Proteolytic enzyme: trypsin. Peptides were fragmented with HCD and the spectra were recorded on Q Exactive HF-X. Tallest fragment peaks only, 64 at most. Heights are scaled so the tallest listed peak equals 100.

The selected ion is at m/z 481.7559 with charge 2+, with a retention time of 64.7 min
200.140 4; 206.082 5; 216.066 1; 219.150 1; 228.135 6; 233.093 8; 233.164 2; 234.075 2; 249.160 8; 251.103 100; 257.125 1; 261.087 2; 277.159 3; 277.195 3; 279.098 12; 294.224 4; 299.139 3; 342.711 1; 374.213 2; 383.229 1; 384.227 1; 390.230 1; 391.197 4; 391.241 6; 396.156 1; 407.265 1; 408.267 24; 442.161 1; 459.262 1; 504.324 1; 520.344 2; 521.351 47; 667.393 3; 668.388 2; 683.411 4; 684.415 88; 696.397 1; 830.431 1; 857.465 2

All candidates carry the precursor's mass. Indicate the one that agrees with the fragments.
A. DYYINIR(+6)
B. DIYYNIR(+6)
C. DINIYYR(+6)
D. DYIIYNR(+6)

Result: A, DYYINIR(+6). The number of matched b and y ions is 7 for A, 2 for B, 0 for C and 3 for D.

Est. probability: 98%
Assignments: 294.224 y2 | 408.267 y3 | 521.351 y4 | 684.415 y5 | 342.711 y5^2+ | 279.098 b2 | 442.161 b3 | 277.195 y2-17 | 391.241 y3-17 | 504.324 y4-17 | 667.393 y5-17 | 261.087 b2-18 | 251.103 a2 | 200.140 int. IN-28 | 228.135 int. IN | 391.197 int. YIN